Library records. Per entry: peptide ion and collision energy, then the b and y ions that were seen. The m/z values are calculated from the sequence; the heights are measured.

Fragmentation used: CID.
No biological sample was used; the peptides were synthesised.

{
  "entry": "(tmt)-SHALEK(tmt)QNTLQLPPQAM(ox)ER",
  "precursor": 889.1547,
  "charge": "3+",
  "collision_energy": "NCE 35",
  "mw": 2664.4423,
  "mz": [562.845,626.874,683.896,734.420,767.425,790.962,844.398,854.991,911.533,950.020,957.482,1085.541,1106.601,1246.173],
  "y": [71,71,143,143,143,214,642,999,500,71,143,71,71,143],
  "label": ["b6++","b7++","b8++","b9++","b5","b10++","y7","b11++","b12++","y14++","y8","y9","y17++","b18++"]
}

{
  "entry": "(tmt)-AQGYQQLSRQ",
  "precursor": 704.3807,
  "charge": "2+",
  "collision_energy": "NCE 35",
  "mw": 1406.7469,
  "mz": [301.207,390.210,429.266,486.287,503.294,631.352,649.351,759.411,777.409,905.468,922.474,979.496,1018.552,1105.584,1107.554],
  "y": [207,69,276,241,103,999,310,138,379,482,103,517,379,207,448],
  "label": ["b1","y3","b2","b3","y4","y5","b4","y6","b5","b6","y7","y8","b7","b8","y9"]
}

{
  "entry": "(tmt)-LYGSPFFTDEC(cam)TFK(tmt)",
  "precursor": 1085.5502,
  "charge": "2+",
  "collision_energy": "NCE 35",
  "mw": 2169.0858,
  "mz": [343.254,376.276,506.318,523.344,563.339,624.392,638.808,650.371,747.424,760.868,784.422,804.384,832.895,894.492,913.465,914.427,1028.492,1041.561,1129.540,1142.608,1257.635,1276.608,1386.678,1423.677,1520.729,1546.708,1607.761,1647.756,1664.783,1794.825,1827.846],
  "y": [190,200,260,130,250,130,10,579,20,70,320,30,20,210,999,280,300,350,360,100,819,290,160,90,929,70,160,90,290,80,280],
  "label": ["b1","y1","b2","y2","b3","y3","y8++","b4","b5","y10++","y4","y11++","y12++","b6","y5","y13++","y6","b7","y7","b8","b9","y8","b10","y9","y10","b11","y11","b12","y12","b13","y13"]
}

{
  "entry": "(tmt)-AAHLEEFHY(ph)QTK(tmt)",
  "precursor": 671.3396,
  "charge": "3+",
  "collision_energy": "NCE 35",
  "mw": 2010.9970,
  "mz": [255.155,301.207,303.195,311.697,372.244,376.276,440.740,477.323,493.239,509.303,514.274,566.773,582.804,605.382,622.387,631.294,695.816,704.318,751.430,752.358,768.348,818.872,820.887,848.412,856.406,880.473,985.471,1027.541,1132.539,1164.600,1407.630],
  "y": [40,100,20,40,160,679,430,450,899,330,320,999,539,859,849,599,80,689,480,410,559,70,140,869,150,819,150,629,40,40,10],
  "label": ["b3++","b1","y3++","b4++","b2","y1","b6++","y2","y5++","b3","b7++","y6++","b8++","y3","b4","y7++","y8++","b9++","b5","y9++","b10++","b11++","y10++","y4","y11++","b6","y5","b7","y6","b8","b9"]
}

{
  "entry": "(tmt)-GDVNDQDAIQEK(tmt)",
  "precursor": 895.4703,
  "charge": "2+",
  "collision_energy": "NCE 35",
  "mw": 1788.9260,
  "mz": [287.192,376.276,402.219,501.287,588.309,615.330,633.377,730.357,817.498,858.415,932.525,973.442,1044.479,1060.584,1157.564,1175.611,1285.622,1289.653,1388.722,1414.665,1503.749],
  "y": [20,220,320,80,20,10,320,70,999,90,110,859,250,589,250,90,120,120,200,180,30],
  "label": ["b1","y1","b2","b3","y8++","b4","y3","b5","y5","b6","y6","b7","b8","y7","b9","y8","b10","y9","y10","b11","y11"]
}

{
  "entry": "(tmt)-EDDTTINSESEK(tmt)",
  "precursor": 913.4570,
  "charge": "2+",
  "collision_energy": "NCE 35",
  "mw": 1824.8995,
  "mz": [359.213,376.276,474.240,505.318,589.267,592.350,690.314,721.393,791.362,808.425,904.446,922.468,1018.489,1035.552,1105.521,1136.600,1234.564,1237.647,1321.596,1352.674,1450.638,1467.701],
  "y": [110,230,450,80,999,320,110,110,200,370,539,250,150,170,60,170,170,819,50,350,170,120],
  "label": ["b1","y1","b2","y2","b3","y3","b4","y4","b5","y5","b6","y6","b7","y7","b8","y8","b9","y9","b10","y10","b11","y11"]
}